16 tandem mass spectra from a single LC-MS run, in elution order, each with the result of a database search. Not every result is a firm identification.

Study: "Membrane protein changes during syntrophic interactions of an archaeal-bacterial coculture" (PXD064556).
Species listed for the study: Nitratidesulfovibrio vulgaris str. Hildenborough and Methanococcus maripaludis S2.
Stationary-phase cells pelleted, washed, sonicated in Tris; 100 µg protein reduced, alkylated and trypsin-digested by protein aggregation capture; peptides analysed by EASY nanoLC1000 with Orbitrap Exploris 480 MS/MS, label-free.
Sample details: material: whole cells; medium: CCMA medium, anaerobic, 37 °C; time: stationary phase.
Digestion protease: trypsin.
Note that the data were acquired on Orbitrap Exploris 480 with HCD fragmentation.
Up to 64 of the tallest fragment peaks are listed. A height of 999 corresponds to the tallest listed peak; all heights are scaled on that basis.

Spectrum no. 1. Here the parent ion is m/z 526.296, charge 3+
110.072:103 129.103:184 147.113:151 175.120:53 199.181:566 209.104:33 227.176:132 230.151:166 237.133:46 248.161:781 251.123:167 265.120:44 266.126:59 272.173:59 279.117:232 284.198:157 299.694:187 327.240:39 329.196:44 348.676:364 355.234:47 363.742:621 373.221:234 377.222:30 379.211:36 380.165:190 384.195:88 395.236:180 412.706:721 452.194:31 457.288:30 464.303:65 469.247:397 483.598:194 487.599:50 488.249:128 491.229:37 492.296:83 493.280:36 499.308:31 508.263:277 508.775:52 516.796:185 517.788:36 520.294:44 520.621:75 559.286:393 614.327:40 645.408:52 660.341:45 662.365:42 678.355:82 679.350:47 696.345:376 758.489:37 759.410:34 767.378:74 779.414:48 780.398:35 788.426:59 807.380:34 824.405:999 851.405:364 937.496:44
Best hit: VHLDDRDIRPGRK
Assignment confidence: 0.98
Taxon: Methanococcus maripaludis
Matched peaks: H immonium = 110.072 | y1-H2O+ = 129.103 | y1+ = 147.113 | b2+ = 237.133 | y6-NH3++ = 355.234 | y6++ = 363.742 | y4+ = 457.288 | y8++ = 499.308 | parent-H2O+++ = 520.294 | parent-NH3+++ = 520.621 | y10++ = 614.327 | y11-NH3++ = 662.365 | b7+ = 851.405
Another precursor seems to contribute: LIGAHADTPR, charge 2, m/z 525.79; its peaks: y1+ = 175.120 | b2+ = 227.176 | y2+ = 272.173 | b3+ = 284.198 | y3+ = 373.221 | y4+ = 488.249 | b5+ = 492.296 | y5+ = 559.286 | b7+ = 678.355 | y6+ = 696.345 | y7+ = 767.378 | y8+ = 824.405

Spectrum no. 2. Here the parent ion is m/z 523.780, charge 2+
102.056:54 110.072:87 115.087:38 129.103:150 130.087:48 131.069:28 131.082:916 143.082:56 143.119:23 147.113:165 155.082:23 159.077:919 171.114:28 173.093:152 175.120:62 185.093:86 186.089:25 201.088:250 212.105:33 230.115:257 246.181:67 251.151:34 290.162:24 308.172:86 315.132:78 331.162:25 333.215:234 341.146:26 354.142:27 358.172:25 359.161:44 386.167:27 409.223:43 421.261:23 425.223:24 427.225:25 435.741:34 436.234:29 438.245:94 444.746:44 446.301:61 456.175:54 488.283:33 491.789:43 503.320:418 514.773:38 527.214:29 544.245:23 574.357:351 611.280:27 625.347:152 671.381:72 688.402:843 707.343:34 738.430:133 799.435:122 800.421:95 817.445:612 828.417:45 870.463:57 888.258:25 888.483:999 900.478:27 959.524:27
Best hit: SAAENAGLSVK
Assignment confidence: 0.99
Taxon: Methanococcus maripaludis
Matched peaks: E immonium = 102.056 | int. AA-CO = 115.087 | y1-H2O+ = 129.103 | y1-NH3+ = 130.087 | a2+ = 131.082 | int. AA = 143.082 | int. GL-CO = 143.119 | y1+ = 147.113 | b2+ = 159.077 | int. GL = 171.114 | int. AE-CO = 173.093 | int. NA = 186.089 | int. AE = 201.088 | b3-H2O+ = 212.105 | b3+ = 230.115 | y2+ = 246.181 | int. AEN = 315.132 | a4+ = 331.162 | y3+ = 333.215 | b4-H2O+ = 341.146 | b4+ = 359.161 | int. AAEN = 386.167 | y8++ = 409.223 | y9-H2O++ = 435.741 | y9-NH3++ = 436.234 | y9++ = 444.746 | y4+ = 446.301 | b5-NH3+ = 456.175 | y5+ = 503.320 | parent-H2O++ = 514.773 | b6-NH3+ = 527.214 | y6+ = 574.357 | y7-NH3+ = 671.381 | y7+ = 688.402 | y8-H2O+ = 799.435 | y8-NH3+ = 800.421 | y8+ = 817.445 | y9+ = 888.483 | y10+ = 959.524

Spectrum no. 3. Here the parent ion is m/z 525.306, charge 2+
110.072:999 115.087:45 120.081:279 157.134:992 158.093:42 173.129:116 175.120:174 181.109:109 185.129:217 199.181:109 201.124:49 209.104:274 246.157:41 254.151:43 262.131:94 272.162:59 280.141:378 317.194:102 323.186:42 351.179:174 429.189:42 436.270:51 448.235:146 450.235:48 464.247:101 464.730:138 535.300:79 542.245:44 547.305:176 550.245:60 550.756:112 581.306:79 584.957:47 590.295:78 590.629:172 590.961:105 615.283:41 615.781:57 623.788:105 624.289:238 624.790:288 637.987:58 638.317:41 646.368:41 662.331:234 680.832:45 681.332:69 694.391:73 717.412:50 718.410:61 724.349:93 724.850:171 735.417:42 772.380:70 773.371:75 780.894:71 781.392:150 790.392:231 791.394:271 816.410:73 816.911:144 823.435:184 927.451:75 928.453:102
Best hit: LIEIGSYVR
Assignment confidence: 0.90
Taxon: Methanococcus maripaludis
Matched peaks: y1-NH3+ = 158.093 | y1+ = 175.120 | a2+ = 199.181 | y5+ = 581.306 | y6+ = 694.391 | y7+ = 823.435
Another precursor seems to contribute: AIAAHALSIFGDHQDVMAAR, charge 4, m/z 524.27; its peaks: b2+ = 185.129 | y2+ = 246.157 | y3+ = 317.194 | y4+ = 448.235 | b6+ = 535.300 | y5+ = 547.305 | y6+ = 662.331 | b8+ = 735.417 | y7+ = 790.392 | y8+ = 927.451

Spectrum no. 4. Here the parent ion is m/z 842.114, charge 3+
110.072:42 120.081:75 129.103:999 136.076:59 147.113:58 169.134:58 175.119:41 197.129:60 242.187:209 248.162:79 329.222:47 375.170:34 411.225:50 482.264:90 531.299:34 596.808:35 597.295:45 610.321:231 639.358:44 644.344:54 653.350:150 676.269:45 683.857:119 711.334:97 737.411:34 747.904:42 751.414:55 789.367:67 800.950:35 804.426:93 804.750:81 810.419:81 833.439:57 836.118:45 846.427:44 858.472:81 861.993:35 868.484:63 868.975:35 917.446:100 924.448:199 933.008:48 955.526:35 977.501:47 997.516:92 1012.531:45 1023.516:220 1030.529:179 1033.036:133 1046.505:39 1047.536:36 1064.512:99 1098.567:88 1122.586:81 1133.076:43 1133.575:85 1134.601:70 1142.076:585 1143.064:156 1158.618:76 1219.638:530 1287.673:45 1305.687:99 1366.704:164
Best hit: LKSMAEEGALKFPVVNVNDAYTK
Assignment confidence: 0.98
Taxon: Methanococcus maripaludis
Matched peaks: F immonium = 120.081 | y1-H2O+ = 129.103 | Y immonium = 136.076 | y1+ = 147.113 | int. PV-CO = 169.134 | int. PV = 197.129 | b2+ = 242.187 | y2+ = 248.162 | b3+ = 329.222 | y3+ = 411.225 | y4+ = 482.264 | b5+ = 531.299 | y5+ = 597.295 | y11++ = 610.321 | b12-H2O++ = 644.344 | b12++ = 653.350 | y12++ = 683.857 | y6+ = 711.334 | y13++ = 747.904 | b14++ = 751.414 | b15++ = 800.950 | parent-H2O+++ = 836.118 | y16++ = 868.484 | b9+ = 917.446 | y8+ = 924.448 | y17++ = 933.008 | b18-H2O++ = 955.526 | y18++ = 997.516 | y9+ = 1023.516 | b10+ = 1030.529 | y19++ = 1033.036 | y20++ = 1098.567 | y10+ = 1122.586 | y21-H2O++ = 1133.076 | y21-NH3++ = 1133.575 | y21++ = 1142.076 | b11+ = 1158.618 | y11+ = 1219.638 | b12-H2O+ = 1287.673 | b12+ = 1305.687 | y12+ = 1366.704

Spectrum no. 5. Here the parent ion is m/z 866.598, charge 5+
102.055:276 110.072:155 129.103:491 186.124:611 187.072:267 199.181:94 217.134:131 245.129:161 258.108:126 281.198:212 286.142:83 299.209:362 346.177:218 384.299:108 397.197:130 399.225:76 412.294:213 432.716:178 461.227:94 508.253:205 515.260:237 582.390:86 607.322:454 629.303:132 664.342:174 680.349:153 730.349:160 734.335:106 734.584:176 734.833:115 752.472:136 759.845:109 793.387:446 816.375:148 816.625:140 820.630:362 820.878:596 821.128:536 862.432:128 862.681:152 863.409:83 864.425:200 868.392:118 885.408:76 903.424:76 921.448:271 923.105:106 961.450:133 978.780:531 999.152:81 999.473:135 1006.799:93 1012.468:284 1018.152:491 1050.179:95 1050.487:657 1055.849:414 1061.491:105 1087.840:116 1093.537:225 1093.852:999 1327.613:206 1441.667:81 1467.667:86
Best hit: HGLEAVGEAGEPFTPELHEAMSHEDRGDMPADHVATVMMK
Assignment confidence: 0.90
Taxon: Nitratidesulfovibrio vulgaris
Matched peaks: E immonium = 102.055 | H immonium = 110.072 | y1-H2O+ = 129.103 | int. GEA = 258.108 | int. VGE = 286.142 | int. PFT = 346.177 | b8++ = 397.197 | b9++ = 432.716 | b10++ = 461.227 | b5+ = 508.253 | b6+ = 607.322 | b7+ = 664.342 | y6+ = 680.349 | b8+ = 793.387 | b9+ = 864.425 | b10+ = 921.448 | y26+++ = 978.780 | y27+++ = 1012.468 | b11+ = 1050.487 | y28+++ = 1061.491 | y26++ = 1467.667

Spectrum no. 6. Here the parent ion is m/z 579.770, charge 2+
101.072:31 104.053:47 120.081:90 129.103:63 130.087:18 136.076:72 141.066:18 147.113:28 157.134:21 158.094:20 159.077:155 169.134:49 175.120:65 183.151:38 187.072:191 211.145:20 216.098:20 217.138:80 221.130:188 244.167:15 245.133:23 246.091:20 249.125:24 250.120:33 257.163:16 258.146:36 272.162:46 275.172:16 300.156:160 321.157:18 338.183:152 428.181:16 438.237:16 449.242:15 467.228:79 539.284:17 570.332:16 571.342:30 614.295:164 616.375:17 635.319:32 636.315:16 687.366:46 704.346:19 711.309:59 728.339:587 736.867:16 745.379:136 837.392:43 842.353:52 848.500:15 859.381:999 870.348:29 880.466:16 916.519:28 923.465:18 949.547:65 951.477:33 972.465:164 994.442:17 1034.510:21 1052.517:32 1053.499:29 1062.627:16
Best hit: DAIMNFEYR
Assignment confidence: 0.99
Taxon: Nitratidesulfovibrio vulgaris
Matched peaks: M immonium = 104.053 | F immonium = 120.081 | Y immonium = 136.076 | y1-NH3+ = 158.094 | a2+ = 159.077 | y1+ = 175.120 | b2+ = 187.072 | int. IM-CO = 217.138 | int. IM = 245.133 | int. MN = 246.091 | a3+ = 272.162 | b3+ = 300.156 | y2-NH3+ = 321.157 | y2+ = 338.183 | y3+ = 467.228 | y4+ = 614.295 | y5-NH3+ = 711.309 | y5+ = 728.339 | y6-NH3+ = 842.353 | y6+ = 859.381 | y7+ = 972.465

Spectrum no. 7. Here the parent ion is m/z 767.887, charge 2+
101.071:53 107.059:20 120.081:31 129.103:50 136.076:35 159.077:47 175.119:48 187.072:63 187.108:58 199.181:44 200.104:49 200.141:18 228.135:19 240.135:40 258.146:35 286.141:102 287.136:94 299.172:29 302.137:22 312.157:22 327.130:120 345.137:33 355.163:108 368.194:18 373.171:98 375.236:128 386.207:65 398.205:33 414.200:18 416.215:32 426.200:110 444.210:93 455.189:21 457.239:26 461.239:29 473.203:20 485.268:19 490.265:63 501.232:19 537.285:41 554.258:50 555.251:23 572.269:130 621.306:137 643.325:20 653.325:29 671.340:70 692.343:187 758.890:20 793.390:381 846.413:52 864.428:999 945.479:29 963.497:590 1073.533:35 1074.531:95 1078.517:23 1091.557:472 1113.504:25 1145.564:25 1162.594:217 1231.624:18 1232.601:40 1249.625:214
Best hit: ADVSAQVATAMDSLR
Assignment confidence: 0.99
Taxon: Nitratidesulfovibrio vulgaris
Matched peaks: Q immonium = 101.071 | a2+ = 159.077 | y1+ = 175.119 | b2+ = 187.072 | int. VS = 187.108 | int. AQ = 200.104 | int. QV-CO = 200.141 | int. QV = 228.135 | a3+ = 258.146 | b3+ = 286.141 | int. SAQ = 287.136 | int. AQV = 299.172 | int. DVS = 302.137 | b4-H2O+ = 355.163 | b4+ = 373.171 | y3+ = 375.236 | int. VSAQ = 386.207 | a5+ = 416.215 | b5-H2O+ = 426.200 | b5+ = 444.210 | y4+ = 490.265 | b6-H2O+ = 554.258 | b6+ = 572.269 | y5+ = 621.306 | b7-H2O+ = 653.325 | b7+ = 671.340 | y6+ = 692.343 | y7+ = 793.390 | y8-H2O+ = 846.413 | y8+ = 864.428 | y9-H2O+ = 945.479 | y9+ = 963.497 | y10-NH3+ = 1074.531 | y10+ = 1091.557 | y11-NH3+ = 1145.564 | y11+ = 1162.594 | y12-H2O+ = 1231.624 | y12-NH3+ = 1232.601 | y12+ = 1249.625

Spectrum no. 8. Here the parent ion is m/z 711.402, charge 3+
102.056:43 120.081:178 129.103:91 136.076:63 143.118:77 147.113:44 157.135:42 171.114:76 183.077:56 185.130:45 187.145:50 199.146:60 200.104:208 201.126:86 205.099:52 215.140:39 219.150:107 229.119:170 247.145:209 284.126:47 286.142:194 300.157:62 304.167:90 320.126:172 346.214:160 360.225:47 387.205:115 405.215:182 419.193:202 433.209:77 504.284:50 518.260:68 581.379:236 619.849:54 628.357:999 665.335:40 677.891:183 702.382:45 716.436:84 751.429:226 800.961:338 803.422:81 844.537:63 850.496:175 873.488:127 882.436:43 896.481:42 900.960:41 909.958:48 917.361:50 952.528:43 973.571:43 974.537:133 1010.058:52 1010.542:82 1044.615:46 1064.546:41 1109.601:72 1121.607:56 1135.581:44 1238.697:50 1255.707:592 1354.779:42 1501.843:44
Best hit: IDGFVVFVPNAEKGSVINVK
Assignment confidence: 0.99
Taxon: Methanococcus maripaludis
Matched peaks: E immonium = 102.056 | F immonium = 120.081 | y1-H2O+ = 129.103 | y1+ = 147.113 | int. VV = 199.146 | a2+ = 201.126 | int. GF = 205.099 | int. FV-CO = 219.150 | b2+ = 229.119 | int. FV = 247.145 | b3+ = 286.142 | int. GFV = 304.167 | int. DGF = 320.126 | int. FVV = 346.214 | y3+ = 360.225 | a4+ = 405.215 | int. DGFV = 419.193 | b4+ = 433.209 | y12-NH3++ = 619.849 | y12++ = 628.357 | y13++ = 677.891 | y7+ = 716.436 | y14++ = 751.429 | y15++ = 800.961 | y8+ = 844.537 | y16++ = 850.496 | y18++ = 952.528 | y9+ = 973.571 | b9+ = 974.537 | y19++ = 1010.058 | y10+ = 1044.615 | y12-NH3+ = 1238.697 | y12+ = 1255.707 | y13+ = 1354.779 | y14+ = 1501.843
Another precursor seems to contribute: GLEFTYEPPVLR, charge 2, m/z 710.88; its peaks: b2+ = 171.114 | b3+ = 300.157 | y5+ = 581.379 | y7+ = 873.488 | y9+ = 1121.607

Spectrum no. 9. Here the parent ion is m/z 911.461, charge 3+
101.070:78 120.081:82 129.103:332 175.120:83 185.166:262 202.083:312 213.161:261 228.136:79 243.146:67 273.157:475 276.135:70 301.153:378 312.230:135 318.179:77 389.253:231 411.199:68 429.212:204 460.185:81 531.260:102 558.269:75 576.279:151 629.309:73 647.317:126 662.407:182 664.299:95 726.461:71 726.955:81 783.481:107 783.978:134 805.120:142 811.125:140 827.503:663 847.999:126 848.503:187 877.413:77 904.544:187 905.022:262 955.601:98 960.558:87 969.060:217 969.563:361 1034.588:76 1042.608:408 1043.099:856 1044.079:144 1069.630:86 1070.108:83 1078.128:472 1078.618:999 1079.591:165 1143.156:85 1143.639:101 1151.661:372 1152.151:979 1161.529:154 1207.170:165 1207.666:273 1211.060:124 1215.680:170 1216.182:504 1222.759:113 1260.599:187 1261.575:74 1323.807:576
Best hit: VIVVTEMSHPGATEYLQNVAEDMAK
Assignment confidence: 0.60
Matched peaks: Q immonium = 101.070 | y1-H2O+ = 129.103 | a2+ = 185.166 | b2+ = 213.161 | b3+ = 312.230 | y6+ = 664.299 | y8+ = 877.413 | y21++ = 1161.529 | y22++ = 1211.060 | y23++ = 1260.599
Another precursor seems to contribute: SGGVQFAFELENKPGTLKPIIDTLR, charge 3, m/z 910.84; its peaks: y1+ = 175.120 | b3+ = 202.083 | b4+ = 301.153 | y3+ = 389.253 | b5+ = 429.212 | b6+ = 576.279 | b7+ = 647.317 | y7+ = 827.503 | y8+ = 955.601 | y12+ = 1323.807

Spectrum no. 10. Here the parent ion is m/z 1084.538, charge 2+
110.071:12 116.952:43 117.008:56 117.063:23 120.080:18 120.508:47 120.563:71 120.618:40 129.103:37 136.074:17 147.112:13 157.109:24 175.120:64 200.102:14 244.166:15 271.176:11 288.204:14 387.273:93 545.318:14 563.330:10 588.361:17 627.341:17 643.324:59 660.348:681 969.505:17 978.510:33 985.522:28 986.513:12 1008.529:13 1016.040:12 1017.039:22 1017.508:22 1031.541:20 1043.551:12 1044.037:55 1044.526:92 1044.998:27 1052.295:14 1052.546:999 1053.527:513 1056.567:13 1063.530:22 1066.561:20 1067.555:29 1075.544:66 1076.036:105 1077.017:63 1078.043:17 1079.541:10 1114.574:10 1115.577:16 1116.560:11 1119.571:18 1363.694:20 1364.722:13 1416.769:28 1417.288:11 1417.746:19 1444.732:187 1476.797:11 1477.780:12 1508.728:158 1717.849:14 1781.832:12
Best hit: RQFLDPVEMAM[+15.9949]FNADVIR
Assignment confidence: 0.80
Alternative assignments: RQFLDPVEM[+15.9949]AMFNADVIR, 0.10
Taxon: Methanococcus maripaludis
Matched peaks under the best match: F immonium = 120.080 | y1-H2O+ = 157.109 | y1+ = 175.120 | y2-NH3+ = 271.176 | y2+ = 288.204 | y3+ = 387.273 | b4+ = 545.318 | b5-NH3+ = 643.324 | b5+ = 660.348 | b8+ = 985.522 | parent-CH4SO++ = 1052.546 | parent-H2O++ = 1075.544 | parent-NH3++ = 1076.036 | b9+ = 1116.560 | y10-CH4SO+ = 1119.571 | y13-CH4SO+ = 1444.732 | y13+ = 1508.728

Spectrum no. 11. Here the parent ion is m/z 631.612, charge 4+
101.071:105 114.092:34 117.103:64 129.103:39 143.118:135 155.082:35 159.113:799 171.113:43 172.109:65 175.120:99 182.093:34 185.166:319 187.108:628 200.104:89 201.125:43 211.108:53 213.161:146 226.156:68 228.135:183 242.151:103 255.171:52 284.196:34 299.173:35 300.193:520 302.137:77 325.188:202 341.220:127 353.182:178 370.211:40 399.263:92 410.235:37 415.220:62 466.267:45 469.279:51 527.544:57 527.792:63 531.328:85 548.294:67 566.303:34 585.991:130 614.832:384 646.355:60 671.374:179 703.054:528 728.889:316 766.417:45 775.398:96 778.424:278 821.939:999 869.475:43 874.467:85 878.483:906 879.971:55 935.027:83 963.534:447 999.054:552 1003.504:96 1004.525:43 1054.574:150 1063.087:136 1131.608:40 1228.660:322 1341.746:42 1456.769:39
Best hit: SVLVQAGILSVDLPKEVEDEVKR
Assignment confidence: 0.99
Taxon: Nitratidesulfovibrio vulgaris
Matched peaks: Q immonium = 101.071 | int. GI-CO = 143.118 | a2+ = 159.113 | int. GI = 171.113 | int. QA-CO = 172.109 | y1+ = 175.120 | int. VL-CO = 185.166 | b2+ = 187.108 | int. QA = 200.104 | int. LS = 201.125 | int. VL = 213.161 | int. PK = 226.156 | int. VQ = 228.135 | int. AGI = 242.151 | int. GIL = 284.196 | int. VQA = 299.173 | b3+ = 300.193 | int. SVD = 302.137 | int. LVQ = 341.220 | int. QAGI = 370.211 | b4+ = 399.263 | int. LSVD = 415.220 | y4+ = 531.328 | y14+++ = 548.294 | y9++ = 566.303 | y15+++ = 585.991 | y10++ = 614.832 | y5+ = 646.355 | y11++ = 671.374 | y12++ = 728.889 | y6+ = 775.398 | y13++ = 778.424 | y14++ = 821.939 | y15-H2O++ = 869.475 | y7+ = 874.467 | y15++ = 878.483 | y16++ = 935.027 | y17++ = 963.534 | y18++ = 999.054 | y8+ = 1003.504 | y19-NH3++ = 1054.574 | y19++ = 1063.087 | y9+ = 1131.608 | y10+ = 1228.660 | y11+ = 1341.746 | y12+ = 1456.769

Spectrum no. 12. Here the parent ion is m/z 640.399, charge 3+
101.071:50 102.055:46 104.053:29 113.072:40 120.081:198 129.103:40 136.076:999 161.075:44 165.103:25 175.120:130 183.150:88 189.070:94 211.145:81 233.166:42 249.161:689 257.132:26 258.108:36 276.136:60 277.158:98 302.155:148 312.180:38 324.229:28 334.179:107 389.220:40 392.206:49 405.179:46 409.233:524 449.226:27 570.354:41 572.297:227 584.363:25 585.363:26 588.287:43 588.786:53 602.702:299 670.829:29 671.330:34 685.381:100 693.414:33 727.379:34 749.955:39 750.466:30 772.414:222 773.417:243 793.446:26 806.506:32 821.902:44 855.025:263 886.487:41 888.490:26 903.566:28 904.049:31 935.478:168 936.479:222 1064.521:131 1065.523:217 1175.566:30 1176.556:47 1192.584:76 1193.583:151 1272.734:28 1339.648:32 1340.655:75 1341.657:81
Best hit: IPPLILGTILDKVNERK
Assignment confidence: 0.90
Taxon: Methanococcus maripaludis
Matched peaks: E immonium = 102.055 | y1-H2O+ = 129.103 | a2+ = 183.150 | b2+ = 211.145 | y15+++ = 570.354 | y16+++ = 602.702 | y12++ = 693.414 | y13++ = 749.955 | y14++ = 806.506 | y15++ = 855.025 | y7+ = 888.490 | y11+ = 1272.734
Another precursor seems to contribute: YIGMLFQEYSLYPHR, charge 3, m/z 639.65; its peaks: y1+ = 175.120 | b2+ = 277.158 | y2+ = 312.180 | b3+ = 334.179 | y3+ = 409.233 | y4+ = 572.297 | y5+ = 685.381 | y6+ = 772.414 | y7+ = 935.478 | y8+ = 1064.521 | y9+ = 1192.584 | y10+ = 1339.648

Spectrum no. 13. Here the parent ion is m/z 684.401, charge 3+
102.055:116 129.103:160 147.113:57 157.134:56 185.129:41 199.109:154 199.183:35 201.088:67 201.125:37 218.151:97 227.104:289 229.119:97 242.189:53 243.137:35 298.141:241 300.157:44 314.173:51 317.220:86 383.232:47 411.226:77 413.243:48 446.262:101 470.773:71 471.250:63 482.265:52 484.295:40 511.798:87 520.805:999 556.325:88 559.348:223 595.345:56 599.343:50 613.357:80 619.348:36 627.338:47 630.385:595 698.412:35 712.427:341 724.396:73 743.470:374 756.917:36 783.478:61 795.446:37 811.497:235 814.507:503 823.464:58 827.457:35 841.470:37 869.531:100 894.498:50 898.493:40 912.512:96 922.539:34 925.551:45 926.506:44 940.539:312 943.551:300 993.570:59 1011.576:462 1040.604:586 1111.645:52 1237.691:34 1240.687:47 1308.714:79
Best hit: LKIEEVVEAPEAIALEVAK
Assignment confidence: 0.99
Taxon: Methanococcus maripaludis
Matched peaks: E immonium = 102.055 | y1-H2O+ = 129.103 | y1+ = 147.113 | int. AI-CO = 157.134 | int. AI = 185.129 | int. PE-CO = 199.109 | int. EA = 201.088 | y2-NH3+ = 201.125 | y2+ = 218.151 | int. PE = 227.104 | int. EV = 229.119 | b2+ = 242.189 | int. IE = 243.137 | int. EAP = 298.141 | int. VEA = 300.157 | int. EAI = 314.173 | y3+ = 317.220 | int. PEAI = 411.226 | int. ALEV = 413.243 | y4+ = 446.262 | b8++ = 470.773 | int. IEEV = 471.250 | int. PEAIA = 482.265 | y10-H2O++ = 511.798 | y10++ = 520.805 | y11++ = 556.325 | y5+ = 559.348 | b5-H2O+ = 595.345 | b5+ = 613.357 | y6+ = 630.385 | b6+ = 712.427 | y7+ = 743.470 | b7+ = 811.497 | y8+ = 814.507 | b8+ = 940.539 | y9+ = 943.551 | b9-H2O+ = 993.570 | b9+ = 1011.576 | y10+ = 1040.604 | y11+ = 1111.645 | y12+ = 1240.687 | b12+ = 1308.714

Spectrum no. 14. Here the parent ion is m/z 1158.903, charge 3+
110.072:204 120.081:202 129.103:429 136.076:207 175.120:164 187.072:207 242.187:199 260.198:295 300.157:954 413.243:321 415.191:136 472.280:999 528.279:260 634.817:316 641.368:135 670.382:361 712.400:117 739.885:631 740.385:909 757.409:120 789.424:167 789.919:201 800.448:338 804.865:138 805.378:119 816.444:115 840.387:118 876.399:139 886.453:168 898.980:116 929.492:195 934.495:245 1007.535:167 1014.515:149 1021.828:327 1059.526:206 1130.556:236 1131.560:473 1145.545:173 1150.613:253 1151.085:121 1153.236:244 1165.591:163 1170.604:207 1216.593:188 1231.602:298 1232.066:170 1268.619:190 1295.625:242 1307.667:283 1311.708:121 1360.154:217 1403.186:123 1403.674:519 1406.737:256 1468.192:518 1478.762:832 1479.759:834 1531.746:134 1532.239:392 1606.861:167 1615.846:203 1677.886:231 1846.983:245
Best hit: DALLKESEQMAYNDAAFVPLHW[+15.9949]EPLSWAAR
Assignment confidence: 0.98
Taxon: Nitratidesulfovibrio vulgaris
Matched peaks: H immonium = 110.072 | F immonium = 120.081 | Y immonium = 136.076 | y1+ = 175.120 | b2+ = 187.072 | int. LK = 242.187 | b3+ = 300.157 | b4+ = 413.243 | y10++ = 634.817 | b6+ = 670.382 | y12++ = 739.885 | b7-NH3+ = 740.385 | b7+ = 757.409 | y13++ = 789.424 | y13++ 13C = 789.919 | y7+ = 800.448 | b14++ = 804.865 | b15++ = 840.387 | b8+ = 886.453 | y8+ = 929.492 | b9+ = 1014.515 | y9+ = 1131.560 | b10+ = 1145.545 | parent-NH3+++ = 1153.236 | y20++ = 1165.591 | b11+ = 1216.593 | y10+ = 1268.619 | y24++ = 1403.186 | y12+ = 1478.762 | y12+ 13C = 1479.759 | y26++ = 1531.746 | y26++ 13C = 1532.239

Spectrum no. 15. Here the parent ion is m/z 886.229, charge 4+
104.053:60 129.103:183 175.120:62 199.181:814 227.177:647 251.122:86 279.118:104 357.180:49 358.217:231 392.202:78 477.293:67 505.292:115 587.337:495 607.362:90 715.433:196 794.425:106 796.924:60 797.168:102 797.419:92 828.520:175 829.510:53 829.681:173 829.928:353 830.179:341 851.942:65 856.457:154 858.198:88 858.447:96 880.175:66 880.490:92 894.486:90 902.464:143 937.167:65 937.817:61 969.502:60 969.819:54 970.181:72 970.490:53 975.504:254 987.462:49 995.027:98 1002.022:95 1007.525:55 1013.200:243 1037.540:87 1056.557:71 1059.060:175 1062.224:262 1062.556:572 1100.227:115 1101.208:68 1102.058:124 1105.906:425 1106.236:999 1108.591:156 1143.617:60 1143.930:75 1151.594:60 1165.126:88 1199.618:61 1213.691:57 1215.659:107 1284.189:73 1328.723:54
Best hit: IIMFIDELHTIVGAGKTDGAMDASNLLKPMLAR
Assignment confidence: 0.99
Taxon: Nitratidesulfovibrio vulgaris
Matched peaks: M immonium = 104.053 | y1+ = 175.120 | a2+ = 199.181 | b2+ = 227.177 | int. MF-CO = 251.122 | int. MF = 279.118 | b3+ = 358.217 | int. IMF = 392.202 | a4+ = 477.293 | b4+ = 505.292 | y5+ = 587.337 | y11++ = 607.362 | y6+ = 715.433 | y15++ = 794.425 | b15-H2O++ = 796.924 | b15-H2O++ 13C = 797.419 | y7+ = 828.520 | y31++++ = 829.681 | y31++++ 13C = 829.928 | y31++++ 13C2 = 830.179 | y16++ = 851.942 | y25+++ = 856.457 | y17++ = 902.464 | y27+++ = 937.167 | b18-NH3++ = 969.502 | y28+++ = 975.504 | y19++ = 995.027 | y29+++ = 1013.200 | y21++ = 1059.060 | y30+++ = 1062.224 | y30+++ 13C = 1062.556 | y31+++ = 1105.906 | y31+++ 13C = 1106.236 | y22++ = 1108.591 | y32+++ = 1143.617 | y23++ = 1165.126 | y11+ = 1213.691 | y24++ = 1215.659 | y25++ = 1284.189 | y12+ = 1328.723

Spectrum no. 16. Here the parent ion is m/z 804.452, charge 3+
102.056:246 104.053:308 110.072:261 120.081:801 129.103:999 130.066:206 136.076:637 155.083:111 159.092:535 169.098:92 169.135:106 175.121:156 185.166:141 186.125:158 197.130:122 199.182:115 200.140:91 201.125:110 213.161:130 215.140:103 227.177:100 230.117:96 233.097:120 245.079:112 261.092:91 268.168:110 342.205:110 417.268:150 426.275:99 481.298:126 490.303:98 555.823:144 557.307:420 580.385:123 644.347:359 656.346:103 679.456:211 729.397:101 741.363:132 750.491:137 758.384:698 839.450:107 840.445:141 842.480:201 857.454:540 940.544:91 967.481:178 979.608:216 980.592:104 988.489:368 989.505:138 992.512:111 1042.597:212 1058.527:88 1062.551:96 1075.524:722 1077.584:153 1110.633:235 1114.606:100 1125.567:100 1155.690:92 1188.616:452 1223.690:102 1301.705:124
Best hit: AAKPVIVATQMLLSMVNSPSPTR
Assignment confidence: 0.99
Taxon: Nitratidesulfovibrio vulgaris
Matched peaks: M immonium = 104.053 | int. PV-CO = 169.135 | y1+ = 175.121 | int. VI-CO = 185.166 | int. PV = 197.130 | int. LL-CO = 199.182 | int. AK = 200.140 | int. LS = 201.125 | int. VI = 213.161 | int. LL = 227.177 | int. TQ = 230.117 | b9-H2O++ = 417.268 | b9++ = 426.275 | b10-H2O++ = 481.298 | b10++ = 490.303 | b11++ = 555.823 | y5+ = 557.307 | b6+ = 580.385 | y6+ = 644.347 | b7+ = 679.456 | y7-NH3+ = 741.363 | b8+ = 750.491 | y7+ = 758.384 | y8-H2O+ = 839.450 | y8+ = 857.454 | b10+ = 979.608 | y9+ = 988.489 | y10+ = 1075.524 | b11+ = 1110.633 | y11+ = 1188.616 | y12+ = 1301.705